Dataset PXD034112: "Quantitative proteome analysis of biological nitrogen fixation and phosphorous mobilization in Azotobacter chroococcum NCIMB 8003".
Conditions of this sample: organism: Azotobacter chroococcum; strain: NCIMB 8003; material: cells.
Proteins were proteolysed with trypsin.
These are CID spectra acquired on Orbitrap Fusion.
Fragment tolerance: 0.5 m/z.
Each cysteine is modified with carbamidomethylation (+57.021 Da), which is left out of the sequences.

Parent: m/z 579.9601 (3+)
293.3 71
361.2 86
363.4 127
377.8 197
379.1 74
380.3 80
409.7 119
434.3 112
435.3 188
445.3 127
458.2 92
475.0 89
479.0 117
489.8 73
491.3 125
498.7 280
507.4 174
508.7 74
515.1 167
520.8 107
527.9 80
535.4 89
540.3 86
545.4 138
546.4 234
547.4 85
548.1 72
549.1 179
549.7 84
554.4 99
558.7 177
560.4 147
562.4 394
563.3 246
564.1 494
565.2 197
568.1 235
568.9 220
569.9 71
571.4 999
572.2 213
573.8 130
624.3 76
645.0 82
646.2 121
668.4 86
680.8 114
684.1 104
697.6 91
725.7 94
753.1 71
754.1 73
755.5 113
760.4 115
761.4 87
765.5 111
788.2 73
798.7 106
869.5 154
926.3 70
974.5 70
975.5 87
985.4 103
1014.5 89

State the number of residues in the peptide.
17 residues in total.

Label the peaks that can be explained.
491.3 [y5] | 562.4 [y6 +A] | 363.4 [y7++ +Y] | 458.2 [b4] | 377.8 [b7++ +PQA] | 507.4 [b10++ +DGS] | 624.3 [b12++ +YA] | 680.8 [b13++ +I] | 753.1 [b15++ +SG] | 361.2 [y4-NH3] | 435.3 [y9++ or b8++] | 869.5 [y9 or b8]

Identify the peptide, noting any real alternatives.
1) TRAEPQADGSYAISGSK [0.99]

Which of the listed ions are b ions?
b4, b7, b10, b12, b13 and b15.